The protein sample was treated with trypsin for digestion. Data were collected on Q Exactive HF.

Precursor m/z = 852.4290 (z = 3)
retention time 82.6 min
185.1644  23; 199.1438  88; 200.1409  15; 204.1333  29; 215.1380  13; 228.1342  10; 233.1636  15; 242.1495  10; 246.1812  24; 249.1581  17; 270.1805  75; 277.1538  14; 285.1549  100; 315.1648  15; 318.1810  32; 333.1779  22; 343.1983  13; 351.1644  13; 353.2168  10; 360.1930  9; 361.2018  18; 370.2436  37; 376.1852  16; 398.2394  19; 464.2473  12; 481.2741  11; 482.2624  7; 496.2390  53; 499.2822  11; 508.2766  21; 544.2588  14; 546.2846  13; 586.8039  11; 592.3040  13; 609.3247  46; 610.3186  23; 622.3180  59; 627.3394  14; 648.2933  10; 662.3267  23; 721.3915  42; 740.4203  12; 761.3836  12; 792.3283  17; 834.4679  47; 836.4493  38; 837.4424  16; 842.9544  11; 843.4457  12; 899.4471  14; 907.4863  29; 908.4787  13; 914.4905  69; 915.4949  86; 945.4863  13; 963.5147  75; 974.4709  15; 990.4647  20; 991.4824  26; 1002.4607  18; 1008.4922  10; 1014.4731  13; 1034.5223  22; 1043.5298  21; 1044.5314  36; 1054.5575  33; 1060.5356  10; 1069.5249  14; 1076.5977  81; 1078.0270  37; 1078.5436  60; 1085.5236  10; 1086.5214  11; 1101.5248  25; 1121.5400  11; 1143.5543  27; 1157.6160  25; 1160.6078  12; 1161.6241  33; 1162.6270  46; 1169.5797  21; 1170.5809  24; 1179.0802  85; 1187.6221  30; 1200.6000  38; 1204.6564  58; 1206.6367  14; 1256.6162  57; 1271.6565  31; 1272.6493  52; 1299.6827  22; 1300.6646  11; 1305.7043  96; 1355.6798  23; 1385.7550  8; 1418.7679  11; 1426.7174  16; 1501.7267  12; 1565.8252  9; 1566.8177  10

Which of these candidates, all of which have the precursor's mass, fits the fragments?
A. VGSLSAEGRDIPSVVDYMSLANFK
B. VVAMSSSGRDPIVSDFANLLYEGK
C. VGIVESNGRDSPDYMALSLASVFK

Result: B, VVAMSSSGRDPIVSDFANLLYEGK. The matched b and y ions number 0 for A, 23 for B and 2 for C.

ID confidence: 99%
Annotated peaks: 204.1333 (y2 +GK); 333.1779 (y3 +E); 496.2390 (y4 +Y); 609.3247 (y5 +L); 836.4493 (y7 +NL); 907.4863 (y8 +A); 1054.5575 (y9 +F); 1169.5797 (y10 +D); 1256.6162 (y11 +S); 1355.6798 (y12 +V); 1565.8252 (y14 +PI); 1034.5223 (y19^2+); 1078.0270 (y20^2+ +S); 1143.5543 (y21^2+ +M); 1179.0802 (y22^2+ +A); 199.1438 (b2 +VV); 270.1805 (b3 +A); 662.3267 (b7); 990.4647 (b10 +GRD); 544.2588 (b11^2+ +P); 1200.6000 (b12 +I); 1299.6827 (b13 +V); 1501.7267 (b15 +SD); 315.1648 (y3-H2O); 592.3040 (y5-NH3); 1170.5809 (y10 iso1); 1566.8177 (y14 iso1)